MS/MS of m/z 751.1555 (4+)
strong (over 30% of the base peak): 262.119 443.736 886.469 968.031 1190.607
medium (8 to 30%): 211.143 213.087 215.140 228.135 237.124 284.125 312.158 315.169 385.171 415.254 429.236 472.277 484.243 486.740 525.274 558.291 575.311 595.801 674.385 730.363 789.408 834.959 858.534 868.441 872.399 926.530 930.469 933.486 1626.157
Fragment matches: 575.311 -> y5, 674.385 -> y6 +V, 789.408 -> y7 +D, 886.469 -> y8 +P, 443.736 -> y8 2+, 525.274 -> y9 2+ +Y, 215.140 -> b2 +LT, 1190.607 -> b10, 926.530 -> b16 2+, 558.291 -> y5-NH3, 868.441 -> y8-H2O, 312.158 -> b3-H2O, 968.031 -> b17-H2O 2+, 213.087 -> internal PD, 315.169 -> internal NSI, 429.236 -> internal TDLV
Putative peptide: LTDLVKEYDLIVHQLATYPDVNNSIK
Posterior probability: 0.90
PTMs: none; Chemical formula: C136H217N33O43; Calculated monoisotopic mass: 3000.5808 Da; Error: +4.0 ppm; Share of listed intensity explained: 58%; Backbone bonds with an ion: 8 of 25; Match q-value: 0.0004; Protein: Vacuolar protein sorting-associated protein 26A (Vps26a, P40336); Protein's organism: Mus musculus; Neutral mass: 3000.593 Da

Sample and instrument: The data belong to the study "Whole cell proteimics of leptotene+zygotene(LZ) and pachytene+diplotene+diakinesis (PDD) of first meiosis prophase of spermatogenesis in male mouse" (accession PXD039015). The sample is from Mus musculus. Proteins were subjected to digestion with trypsin. Fragmentation: HCD; instrument: Q Exactive Plus.